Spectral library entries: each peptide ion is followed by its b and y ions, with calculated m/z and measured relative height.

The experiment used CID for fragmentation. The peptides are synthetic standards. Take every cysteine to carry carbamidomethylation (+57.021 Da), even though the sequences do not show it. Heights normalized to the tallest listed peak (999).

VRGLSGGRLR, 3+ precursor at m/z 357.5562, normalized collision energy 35
-----
144.605 : 10 y(2)²⁺
157.103 : 108 b(3)²⁺
175.119 : 312 y(1)
222.656 : 4 y(3)²⁺
251.166 : 52 y(4)²⁺
256.177 : 118 b(2)
257.161 : 75 b(5)²⁺
288.203 : 189 y(2)
313.198 : 93 b(3)
323.193 : 106 y(6)²⁺
379.735 : 62 y(7)²⁺
392.233 : 606 b(8)²⁺
408.246 : 999 y(8)²⁺
426.282 : 249 b(4)
444.304 : 16 y(3)
448.775 : 162 b(9)²⁺
486.297 : 28 y(9)²⁺
501.326 : 28 y(4)
513.314 : 125 b(5)
558.347 : 94 y(5)
570.336 : 40 b(6)
627.357 : 35 b(7)
645.379 : 33 y(6)
758.463 : 3 y(7)
783.458 : 1 b(8)
815.485 : 3 y(8)
-----

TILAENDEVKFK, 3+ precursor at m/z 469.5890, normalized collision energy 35
-----
147.113 : 1 y(1)
211.642 : 1 y(3)²⁺
215.139 : 85 b(2)
261.176 : 1 y(4)²⁺
294.181 : 1 y(2)
325.697 : 1 y(5)²⁺
328.223 : 12 b(3)
383.211 : 1 y(6)²⁺
399.260 : 4 b(4)
422.276 : 2 y(3)
440.232 : 7 y(7)²⁺
504.753 : 20 y(8)²⁺
521.345 : 2 y(4)
528.303 : 1 b(5)
540.272 : 95 y(9)²⁺
557.293 : 1 b(10)²⁺
596.814 : 999 y(10)²⁺
630.827 : 1 b(11)²⁺
642.346 : 1 b(6)
650.387 : 1 y(5)
653.356 : 9 y(11)²⁺
757.373 : 1 b(7)
765.414 : 1 y(6)
879.457 : 2 y(7)
886.415 : 1 b(8)
985.484 : 1 b(9)
1008.500 : 1 y(8)
1079.537 : 1 y(9)
-----

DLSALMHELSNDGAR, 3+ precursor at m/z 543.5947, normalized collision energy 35
-----
175.119 : 4 y(1)
229.118 : 82 b(2)
246.156 : 6 y(2)
266.627 : 7 y(5)²⁺
303.178 : 28 y(3)
310.143 : 13 y(6)²⁺
316.150 : 18 b(3)
387.187 : 12 b(4)
418.204 : 22 y(4)
431.207 : 12 y(8)²⁺
449.210 : 10 b(8)²⁺
499.736 : 42 y(9)²⁺
500.271 : 70 b(5)
505.752 : 86 b(9)²⁺
532.247 : 95 y(5)
549.268 : 3 b(10)²⁺
565.256 : 126 y(10)²⁺
606.290 : 9 b(11)²⁺
619.279 : 120 y(6)
621.798 : 121 y(11)²⁺
631.312 : 10 b(6)
657.317 : 133 y(12)²⁺
663.803 : 28 b(12)²⁺
692.314 : 116 b(13)²⁺
700.833 : 999 y(13)²⁺
727.833 : 8 b(14)²⁺
732.363 : 5 y(7)
757.375 : 4 y(14)²⁺
768.371 : 7 b(7)
861.406 : 5 y(8)
897.413 : 20 b(8)
1010.498 : 18 b(9)
1097.530 : 3 b(10)
1211.573 : 1 b(11)
-----

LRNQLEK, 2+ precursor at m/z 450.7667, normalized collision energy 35
-----
147.113 : 157 y(1)
256.651 : 14 b(4)²⁺
259.153 : 38 y(4)²⁺
270.192 : 48 b(2)
276.155 : 126 y(2)
313.193 : 35 b(5)²⁺
316.174 : 9 y(5)²⁺
377.714 : 122 b(6)²⁺
384.235 : 88 b(3)
389.239 : 84 y(3)
512.294 : 180 b(4)
517.298 : 37 y(4)
625.378 : 462 b(5)
631.341 : 107 y(5)
754.421 : 999 b(6)
787.442 : 9 y(6)
-----

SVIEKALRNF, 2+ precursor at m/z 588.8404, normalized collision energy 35
-----
166.086 : 1 y(1)
187.108 : 91 b(2)
279.168 : 1 b(5)²⁺
280.129 : 56 y(2)
300.192 : 125 b(3)
371.229 : 24 b(7)²⁺
374.727 : 124 y(6)²⁺
429.234 : 144 b(4)
436.230 : 228 y(3)
439.248 : 71 y(7)²⁺
449.279 : 217 b(8)²⁺
495.790 : 999 y(8)²⁺
506.301 : 283 b(9)²⁺
545.324 : 44 y(9)²⁺
549.314 : 365 y(4)
557.329 : 68 b(5)
620.352 : 810 y(5)
628.366 : 141 b(6)
741.451 : 96 b(7)
748.446 : 536 y(6)
877.489 : 388 y(7)
897.552 : 173 b(8)
990.573 : 155 y(8)
1011.595 : 6 b(9)
-----

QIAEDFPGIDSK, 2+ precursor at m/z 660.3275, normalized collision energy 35
-----
234.145 : 107 y(2)
242.150 : 67 b(2)
308.669 : 7 y(6)²⁺
313.187 : 33 b(3)
349.172 : 266 y(3)
382.203 : 6 y(7)²⁺
442.230 : 21 b(4)
462.256 : 19 y(4)
504.238 : 34 y(9)²⁺
519.277 : 104 y(5)
539.756 : 174 y(10)²⁺
557.257 : 74 b(5)
596.298 : 13 y(11)²⁺
616.330 : 999 y(6)
704.325 : 74 b(6)
763.398 : 421 y(7)
801.378 : 59 b(7)
858.399 : 2 b(8)
878.425 : 468 y(8)
971.483 : 53 b(9)
1007.468 : 146 y(9)
1078.505 : 437 y(10)
1086.510 : 46 b(10)
1173.542 : 15 b(11)
1191.589 : 6 y(11)
-----

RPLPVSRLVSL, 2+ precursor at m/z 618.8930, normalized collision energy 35
-----
219.134 : 130 y(2)
254.161 : 83 b(2)
282.187 : 10 b(5)²⁺
294.197 : 4 y(5)²⁺
318.202 : 13 y(3)
325.703 : 8 b(6)²⁺
367.245 : 130 b(3)
387.248 : 11 y(7)²⁺
403.753 : 363 b(7)²⁺
431.286 : 22 y(4)
435.774 : 96 y(8)²⁺
460.295 : 139 b(8)²⁺
464.298 : 10 b(4)
492.316 : 59 y(9)²⁺
509.830 : 267 b(9)²⁺
540.842 : 85 y(10)²⁺
553.346 : 888 b(10)²⁺
563.366 : 978 b(5)
587.388 : 132 y(5)
650.398 : 51 b(6)
674.420 : 47 y(6)
773.488 : 24 y(7)
806.500 : 14 b(7)
870.541 : 471 y(8)
919.584 : 4 b(8)
983.625 : 122 y(9)
1018.652 : 34 b(9)
1080.678 : 999 y(10)
-----